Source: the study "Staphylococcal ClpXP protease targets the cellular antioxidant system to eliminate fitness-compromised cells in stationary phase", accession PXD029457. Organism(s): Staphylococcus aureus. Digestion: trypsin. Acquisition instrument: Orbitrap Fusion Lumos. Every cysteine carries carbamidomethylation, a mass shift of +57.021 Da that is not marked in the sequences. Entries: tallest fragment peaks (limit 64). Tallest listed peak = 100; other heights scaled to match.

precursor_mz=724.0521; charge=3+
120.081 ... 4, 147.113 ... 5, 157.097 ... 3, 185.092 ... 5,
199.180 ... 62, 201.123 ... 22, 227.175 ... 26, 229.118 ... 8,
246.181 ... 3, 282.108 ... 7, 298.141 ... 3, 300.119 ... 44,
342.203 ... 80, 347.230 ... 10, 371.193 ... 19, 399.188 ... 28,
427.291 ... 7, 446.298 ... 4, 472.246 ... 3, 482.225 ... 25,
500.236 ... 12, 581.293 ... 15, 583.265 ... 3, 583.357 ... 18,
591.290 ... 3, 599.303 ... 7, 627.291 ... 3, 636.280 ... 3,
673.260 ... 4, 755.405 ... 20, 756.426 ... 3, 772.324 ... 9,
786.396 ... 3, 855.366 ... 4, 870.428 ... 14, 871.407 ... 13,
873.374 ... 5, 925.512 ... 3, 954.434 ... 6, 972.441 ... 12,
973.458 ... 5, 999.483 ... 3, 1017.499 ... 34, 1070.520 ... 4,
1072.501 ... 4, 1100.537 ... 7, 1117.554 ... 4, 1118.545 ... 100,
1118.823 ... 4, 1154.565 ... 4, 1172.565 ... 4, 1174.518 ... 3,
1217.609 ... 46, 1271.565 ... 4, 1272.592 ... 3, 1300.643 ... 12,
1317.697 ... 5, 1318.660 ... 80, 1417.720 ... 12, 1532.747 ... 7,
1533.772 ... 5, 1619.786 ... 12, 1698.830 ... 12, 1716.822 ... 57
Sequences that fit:
#1 IIDIPSDVTVTFDGNHVTVK (probable, 90%)
PTMs: none
Formula: C97H156N24O32
Calculated monoisotopic mass: 2169.1317 Da
Error: +1.3 ppm
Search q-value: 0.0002
Measured neutral mass: 2169.134 Da
Residues whose order the peaks leave open: I4-N15
Assigned peaks:
147.113: y1 +K
246.181: y2 +V
347.230: y3 +T
446.298: y4 +V
583.357: y5 +H
227.175: b2 +II
342.203: b3 +D
999.483: y9-NH3
1100.537: y10-NH3
1300.643: y12-NH3
1698.830: y16-NH3
199.180: a2
282.108: internal-PSD-H2O
300.119: internal-PSD
399.188: internal-PSDV
500.236: internal-PSDVT
599.303: internal-PSDVTV
120.081: F immonium